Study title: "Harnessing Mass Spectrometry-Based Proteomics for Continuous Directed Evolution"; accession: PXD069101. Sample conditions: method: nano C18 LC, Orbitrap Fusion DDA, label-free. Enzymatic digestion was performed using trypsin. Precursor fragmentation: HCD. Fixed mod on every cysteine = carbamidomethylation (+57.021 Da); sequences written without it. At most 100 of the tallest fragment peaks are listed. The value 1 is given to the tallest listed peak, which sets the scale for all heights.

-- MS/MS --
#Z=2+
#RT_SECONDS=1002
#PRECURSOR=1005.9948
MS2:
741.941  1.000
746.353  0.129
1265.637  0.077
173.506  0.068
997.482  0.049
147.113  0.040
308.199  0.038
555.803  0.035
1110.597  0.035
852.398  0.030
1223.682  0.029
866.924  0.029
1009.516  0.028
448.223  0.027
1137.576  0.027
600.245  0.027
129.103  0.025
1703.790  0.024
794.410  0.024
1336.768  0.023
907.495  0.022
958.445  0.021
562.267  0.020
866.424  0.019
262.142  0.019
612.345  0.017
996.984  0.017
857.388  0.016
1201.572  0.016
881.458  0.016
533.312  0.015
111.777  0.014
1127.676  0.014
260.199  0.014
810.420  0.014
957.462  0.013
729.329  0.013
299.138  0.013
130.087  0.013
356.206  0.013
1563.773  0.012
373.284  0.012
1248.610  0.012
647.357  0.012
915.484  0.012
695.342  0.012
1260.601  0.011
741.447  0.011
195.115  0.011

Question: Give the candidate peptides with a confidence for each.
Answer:
1) PPLPQNYAQQQPSNWDK: 0.99

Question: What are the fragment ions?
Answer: 129.103 is y1-H2O; 130.087 is y1-NH3; 147.113 is y1; 195.115 is b2; 262.142 is y2; 299.138 is internal-PSN; 308.199 is b3; 448.223 is y3; 533.312 is b5; 562.267 is y4; 600.245 is internal-PSNWD; 647.357 is b6; 729.329 is y6-NH3; 746.353 is y6; 810.420 is b7; 852.398 is y14²⁺; 857.388 is y7-NH3; 881.458 is b8; 957.462 is y16²⁺; 996.984 is precursor-H2O²⁺; 997.482 is precursor-NH3²⁺; 1009.516 is b9; 1137.576 is b10; 1201.572 is y10; 1248.610 is b11-NH3; 1265.637 is b11; 1563.773 is b14; 1703.790 is y14

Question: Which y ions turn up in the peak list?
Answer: y1, y2, y3, y4, y6, y10, y14 and y16.

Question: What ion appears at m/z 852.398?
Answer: Peak m/z 852.398 -> y14²⁺: the last 14 residues (PQNYAQQQPSNWDK), charge 2+.